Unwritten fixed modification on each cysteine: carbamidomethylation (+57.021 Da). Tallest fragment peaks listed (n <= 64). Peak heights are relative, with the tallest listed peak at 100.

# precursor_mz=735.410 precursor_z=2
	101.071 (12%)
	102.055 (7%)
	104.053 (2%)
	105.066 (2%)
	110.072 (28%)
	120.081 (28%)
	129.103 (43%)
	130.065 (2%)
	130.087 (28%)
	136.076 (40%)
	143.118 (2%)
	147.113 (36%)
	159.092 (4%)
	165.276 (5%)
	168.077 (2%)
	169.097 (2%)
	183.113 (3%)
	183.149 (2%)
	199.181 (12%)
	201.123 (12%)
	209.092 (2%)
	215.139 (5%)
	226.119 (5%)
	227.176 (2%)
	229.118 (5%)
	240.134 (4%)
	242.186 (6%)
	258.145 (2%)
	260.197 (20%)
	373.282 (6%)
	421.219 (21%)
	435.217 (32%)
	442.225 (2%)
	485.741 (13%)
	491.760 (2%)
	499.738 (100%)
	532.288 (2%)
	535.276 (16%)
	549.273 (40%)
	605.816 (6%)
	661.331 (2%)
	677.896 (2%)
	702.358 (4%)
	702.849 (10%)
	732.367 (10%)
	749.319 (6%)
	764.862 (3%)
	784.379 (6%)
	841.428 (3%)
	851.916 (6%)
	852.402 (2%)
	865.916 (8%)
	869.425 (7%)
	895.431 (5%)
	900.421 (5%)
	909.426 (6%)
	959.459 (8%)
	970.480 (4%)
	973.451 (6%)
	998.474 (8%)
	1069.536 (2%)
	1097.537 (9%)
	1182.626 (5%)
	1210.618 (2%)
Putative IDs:
1. DLFREAHEVILK	0.99
Chemical formula: C67H108N18O19
Theoretical neutral mass: 1468.8038 Da
Share of listed intensity explained: 68%
Cleavages seen: 10 of 11
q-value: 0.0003
Source protein: Glutathione S-transferase theta-1 (Gstt1, Q64471)
Protein positions: 205-216
Taxon: Mus musculus
Observed mass: 1468.805 Da
Fragment annotation:
	101.071 (12%) = ?
	102.055 (7%) = imm. E
	104.053 (2%) = ?
	105.066 (2%) = ?
	110.072 (28%) = imm. H
	120.081 (28%) = imm. F
	129.103 (43%) = y(1)-H2O
	130.065 (2%) = ?
	130.087 (28%) = y(1)-NH3
	136.076 (40%) = ?
	143.118 (2%) = ?
	147.113 (36%) = y(1)
	159.092 (4%) = ?
	165.276 (5%) = ?
	168.077 (2%) = ?
	169.097 (2%) = ?
	183.113 (3%) = ?
	183.149 (2%) = ?
	199.181 (12%) = IL-CO internal
	201.123 (12%) = a(2)
	209.092 (2%) = ?
	215.139 (5%) = ?
	226.119 (5%) = ?
	227.176 (2%) = IL internal
	229.118 (5%) = b(2)
	240.134 (4%) = ?
	242.186 (6%) = y(2)-H2O
	258.145 (2%) = ?
	260.197 (20%) = y(2)
	373.282 (6%) = y(3)
	421.219 (21%) = ?
	435.217 (32%) = b(7)²⁺
	442.225 (2%) = ?
	485.741 (13%) = ?
	491.760 (2%) = ?
	499.738 (100%) = b(8)²⁺
	532.288 (2%) = b(4)
	535.276 (16%) = ?
	549.273 (40%) = b(9)²⁺
	605.816 (6%) = b(10)²⁺
	661.331 (2%) = b(5)
	677.896 (2%) = y(11)²⁺
	702.358 (4%) = ?
	702.849 (10%) = ?
	732.367 (10%) = b(6)
	749.319 (6%) = ?
	764.862 (3%) = ?
	784.379 (6%) = ?
	841.428 (3%) = a(7)
	851.916 (6%) = ?
	852.402 (2%) = b(7)-NH3
	865.916 (8%) = ?
	869.425 (7%) = b(7)
	895.431 (5%) = ?
	900.421 (5%) = ?
	909.426 (6%) = ?
	959.459 (8%) = ?
	970.480 (4%) = a(8)
	973.451 (6%) = ?
	998.474 (8%) = b(8)
	1069.536 (2%) = a(9)
	1097.537 (9%) = b(9)
	1182.626 (5%) = a(10)
	1210.618 (2%) = b(10)

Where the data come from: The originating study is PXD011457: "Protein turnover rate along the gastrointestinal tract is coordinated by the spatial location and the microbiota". organism=Mus musculus. Proteolytic enzyme: trypsin. Spectra were acquired by HCD fragmentation.